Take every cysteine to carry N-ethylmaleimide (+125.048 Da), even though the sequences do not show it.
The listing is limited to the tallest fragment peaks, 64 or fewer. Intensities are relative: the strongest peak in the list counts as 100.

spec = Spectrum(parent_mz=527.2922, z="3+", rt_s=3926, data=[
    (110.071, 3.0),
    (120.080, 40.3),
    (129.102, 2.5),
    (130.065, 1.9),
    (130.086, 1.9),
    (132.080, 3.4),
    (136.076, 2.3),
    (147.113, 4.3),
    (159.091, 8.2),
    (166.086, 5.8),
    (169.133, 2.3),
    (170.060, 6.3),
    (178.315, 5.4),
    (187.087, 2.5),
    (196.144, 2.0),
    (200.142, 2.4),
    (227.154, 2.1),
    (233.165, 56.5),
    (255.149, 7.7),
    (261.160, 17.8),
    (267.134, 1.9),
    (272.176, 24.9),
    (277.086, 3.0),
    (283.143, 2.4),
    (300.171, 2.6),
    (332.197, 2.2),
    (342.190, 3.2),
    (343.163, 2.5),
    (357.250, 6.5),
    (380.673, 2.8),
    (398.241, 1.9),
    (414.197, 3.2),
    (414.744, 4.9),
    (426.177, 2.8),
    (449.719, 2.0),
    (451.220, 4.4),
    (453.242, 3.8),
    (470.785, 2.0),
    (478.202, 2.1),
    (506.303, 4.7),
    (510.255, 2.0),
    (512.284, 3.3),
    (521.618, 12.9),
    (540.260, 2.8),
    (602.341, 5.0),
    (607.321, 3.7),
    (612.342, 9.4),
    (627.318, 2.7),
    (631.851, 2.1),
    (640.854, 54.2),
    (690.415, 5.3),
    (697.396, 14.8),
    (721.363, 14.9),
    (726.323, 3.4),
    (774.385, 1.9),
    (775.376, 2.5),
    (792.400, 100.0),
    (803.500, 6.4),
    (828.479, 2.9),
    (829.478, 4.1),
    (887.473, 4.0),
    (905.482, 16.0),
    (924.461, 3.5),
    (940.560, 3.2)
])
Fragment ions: 147.11 = y1 +K | 357.25 = y3 +PI | 690.42 = y6 +VAY | 803.50 = y7 +I | 940.56 = y8 +H | 470.79 = y8++ | 506.30 = y9++ +A | 612.34 = y11++ +PD | 640.85 = y12++ +G | 697.40 = y13++ +I | 300.17 = b2 +WI | 129.10 = y1-H2O | 130.09 = y1-NH3 | 631.85 = y12-H2O++ | 272.18 = a2 | 521.62 = precursor-NH3+++ | 110.07 = Imm-H | 136.08 = Imm-Y | 159.09 = Imm-W
Leading candidate: WIGPDAHIVAYPIK
Match confidence: secure
Close rivals: none close
PTMs: none
Formula: C77H114N18O18
Calculated monoisotopic mass: 1578.8558 Da
Precursor mass error: -0.7 ppm
Share of listed intensity explained: 32%
Measured neutral mass: 1578.855 Da

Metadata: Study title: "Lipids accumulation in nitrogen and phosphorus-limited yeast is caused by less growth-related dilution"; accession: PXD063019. The study's record names Yarrowia lipolytica and Rhodotorula toruloides. Recorded for this sample: strain: IFO0880; material: cells; method: label-free data-dependent acquisition, Orbitrap Fusion Lumos. Digestion enzyme: trypsin. The fragments were produced by HCD.